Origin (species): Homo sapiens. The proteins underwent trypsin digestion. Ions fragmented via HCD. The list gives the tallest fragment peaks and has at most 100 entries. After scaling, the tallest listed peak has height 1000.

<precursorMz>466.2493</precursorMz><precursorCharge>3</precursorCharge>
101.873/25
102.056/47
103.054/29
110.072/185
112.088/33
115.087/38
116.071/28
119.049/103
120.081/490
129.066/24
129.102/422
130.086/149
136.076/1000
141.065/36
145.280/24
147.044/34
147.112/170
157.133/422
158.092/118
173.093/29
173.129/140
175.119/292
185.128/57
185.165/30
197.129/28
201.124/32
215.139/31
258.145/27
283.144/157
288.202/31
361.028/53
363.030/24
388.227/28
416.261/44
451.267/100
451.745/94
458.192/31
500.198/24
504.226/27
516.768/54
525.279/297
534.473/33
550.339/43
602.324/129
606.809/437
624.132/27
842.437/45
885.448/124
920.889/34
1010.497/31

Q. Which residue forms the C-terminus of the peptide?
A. Arginine (R).

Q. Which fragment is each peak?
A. y1 +R = 175.119, y2 +L = 288.202, y3 +Q = 416.261, y5 +GE = 602.324, y8^2 +SGR = 451.745, y9^2 +F = 525.279, y10^2 +Y = 606.809, b2 +AL = 185.128, y1-17 = 158.092, y8-17 = 885.448, y9-17^2 = 516.768, a2 = 157.133, Imm-E = 102.056, Imm-R-17 = 112.088, Imm-F = 120.081, Imm-Y = 136.076

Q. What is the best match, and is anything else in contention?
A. ALYFSGRGEQLR
Match probability: 99%

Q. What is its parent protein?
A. Pappalysin-1 (PAPPA, Q13219), residues 96 to 107.

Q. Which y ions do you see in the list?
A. y1, y2, y3, y5, y8, y9 and y10.

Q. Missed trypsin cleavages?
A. Missed sites: 1, after R7.

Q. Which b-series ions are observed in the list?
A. b2.